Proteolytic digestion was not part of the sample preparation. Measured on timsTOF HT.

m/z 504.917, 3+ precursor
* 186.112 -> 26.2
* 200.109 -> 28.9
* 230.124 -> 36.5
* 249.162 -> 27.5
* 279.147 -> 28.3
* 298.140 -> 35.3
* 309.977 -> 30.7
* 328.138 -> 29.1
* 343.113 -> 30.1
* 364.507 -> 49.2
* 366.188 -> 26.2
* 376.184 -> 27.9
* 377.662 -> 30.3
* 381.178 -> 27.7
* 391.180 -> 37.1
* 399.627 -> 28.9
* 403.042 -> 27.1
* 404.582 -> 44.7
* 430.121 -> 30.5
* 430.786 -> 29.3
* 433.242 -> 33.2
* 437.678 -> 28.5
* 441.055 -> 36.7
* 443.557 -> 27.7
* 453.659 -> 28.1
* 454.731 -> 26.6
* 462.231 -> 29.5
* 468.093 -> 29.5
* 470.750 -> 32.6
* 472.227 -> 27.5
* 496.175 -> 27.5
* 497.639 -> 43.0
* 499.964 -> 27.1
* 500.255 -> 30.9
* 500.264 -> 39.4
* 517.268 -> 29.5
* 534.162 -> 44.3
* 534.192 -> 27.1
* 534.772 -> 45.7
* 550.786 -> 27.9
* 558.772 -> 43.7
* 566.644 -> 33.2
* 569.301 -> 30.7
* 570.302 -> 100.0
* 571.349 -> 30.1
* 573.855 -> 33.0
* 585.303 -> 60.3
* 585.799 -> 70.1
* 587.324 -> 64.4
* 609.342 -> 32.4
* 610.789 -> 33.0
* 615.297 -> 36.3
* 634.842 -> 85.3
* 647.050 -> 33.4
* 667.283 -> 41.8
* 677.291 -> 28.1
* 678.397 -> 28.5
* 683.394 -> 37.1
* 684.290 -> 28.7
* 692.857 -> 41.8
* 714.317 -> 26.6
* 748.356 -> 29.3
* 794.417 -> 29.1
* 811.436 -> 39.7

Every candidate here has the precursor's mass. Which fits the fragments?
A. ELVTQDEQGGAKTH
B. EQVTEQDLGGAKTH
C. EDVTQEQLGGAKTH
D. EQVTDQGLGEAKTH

Answer C: EDVTQEQLGGAKTH. Matched b and y ions stand at 1 for A, 2 for B, 7 for C and 2 for D.

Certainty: 99%
Explained peaks: 462.231: y9-NH3²⁺; 470.750: y9²⁺; 534.772: y10²⁺; 570.302: y6; 585.303: y11²⁺; 634.842: y12²⁺; 683.394: y7; 684.290: b6-H2O; 794.417: y8-NH3; 811.436: y8